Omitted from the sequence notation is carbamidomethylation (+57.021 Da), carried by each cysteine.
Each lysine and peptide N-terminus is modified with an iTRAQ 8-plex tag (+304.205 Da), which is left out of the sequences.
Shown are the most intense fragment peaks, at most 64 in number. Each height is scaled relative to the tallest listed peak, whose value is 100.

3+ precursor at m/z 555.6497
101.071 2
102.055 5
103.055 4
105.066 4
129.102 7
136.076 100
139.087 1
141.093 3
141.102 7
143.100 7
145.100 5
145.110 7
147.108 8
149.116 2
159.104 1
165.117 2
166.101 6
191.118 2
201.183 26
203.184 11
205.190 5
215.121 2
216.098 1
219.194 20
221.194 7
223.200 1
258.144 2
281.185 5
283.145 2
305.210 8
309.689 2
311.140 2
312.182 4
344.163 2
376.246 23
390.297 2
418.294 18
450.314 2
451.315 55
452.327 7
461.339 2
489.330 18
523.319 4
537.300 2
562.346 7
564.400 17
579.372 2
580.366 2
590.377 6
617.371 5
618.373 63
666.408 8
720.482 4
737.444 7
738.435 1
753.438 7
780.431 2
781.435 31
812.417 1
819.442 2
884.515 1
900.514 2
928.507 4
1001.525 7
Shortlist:
#1 LAEYFASQK (0.90)
Modifications: only the fixed ones | Molecular formula: C63[13C]14H121N17[15N]2O21 | Explained intensity: 60% | Bonds covered: 8 of 8 | Observed mass: 1663.927 Da | Order taken from the database: none
Fragment ions: 101.071 is imm. Q, 102.055 is imm. E, 136.076 is imm. Y, 216.098 is internal SQ, 305.210 is intact tag, 311.140 is internal YF, 390.297 is a1, 418.294 is b1, 451.315 is y1, 461.339 is a2, 489.330 is b2, 562.346 is y2-NH3, 579.372 is y2, 590.377 is a3, 618.373 is b3, 666.408 is y3, 737.444 is y4, 753.438 is a4, 781.435 is b4, 884.515 is y5, 928.507 is b5

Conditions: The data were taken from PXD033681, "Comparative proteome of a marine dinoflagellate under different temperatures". organism=Prorocentrum donghaiense. The study asks how temperature changes the proteome of the marine dinoflagellate Prorocentrum donghaiense. Cultures were acclimated semi-continuously at 19, 22, 25 and 28 °C, and two biological replicates per temperature were combined in one iTRAQ 8-plex set that was fractionated before LC-MS/MS. The sample: material: cells; medium: K medium in filtered seawater (30 psu); itraq mix: 19, 22, 25 and 28 °C, two biological replicates each. The proteins were cleaved with trypsin. Fragmentation was carried out by HCD, with Q Exactive as the instrument.